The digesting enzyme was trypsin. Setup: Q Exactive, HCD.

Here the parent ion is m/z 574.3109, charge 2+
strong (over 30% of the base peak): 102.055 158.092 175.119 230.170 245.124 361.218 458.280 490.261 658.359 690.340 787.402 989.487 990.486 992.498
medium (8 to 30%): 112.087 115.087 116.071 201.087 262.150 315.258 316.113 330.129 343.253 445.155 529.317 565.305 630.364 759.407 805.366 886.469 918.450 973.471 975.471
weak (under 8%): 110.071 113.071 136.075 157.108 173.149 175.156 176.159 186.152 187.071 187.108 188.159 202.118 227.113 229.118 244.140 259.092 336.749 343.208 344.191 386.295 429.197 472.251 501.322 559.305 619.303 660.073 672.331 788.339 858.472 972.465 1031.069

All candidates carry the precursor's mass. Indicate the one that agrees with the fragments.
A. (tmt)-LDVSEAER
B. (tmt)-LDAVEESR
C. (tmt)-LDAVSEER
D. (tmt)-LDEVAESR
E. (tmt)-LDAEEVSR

The answer is E. Tally of matched b and y ions: 5 for A, 9 for B, 7 for C, 7 for D and 13 for E.

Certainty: 0.99
Ions assigned: 102.055 immonium E, 112.087 immonium R-NH3, 157.108 y_1-H2O, 158.092 y_1-NH3, 175.119 y_1, 187.071 int. DA, 187.108 int. VS, 201.087 int. AE, 229.118 int. EV, 230.170 cleaved tag, 244.140 y_2-H2O, 245.124 y_2-NH3, 259.092 int. EE, 262.150 y_2, 315.258 a_1, 316.113 int. DAE, 330.129 int. AEE, 343.208 y_3-H2O, 343.253 b_1, 344.191 y_3-NH3, 361.218 y_3, 429.197 int. AEEV, 445.155 int. DAEE, 458.280 b_2, 472.251 y_4-H2O, 490.261 y_4, 501.322 a_3, 529.317 b_3, 565.305 parent-H2O²⁺, 619.303 y_5, 630.364 a_4, 658.359 b_4, 672.331 y_6-H2O, 690.340 y_6, 759.407 a_5, 787.402 b_5, 788.339 y_7-NH3, 805.366 y_7, 858.472 a_6, 886.469 b_6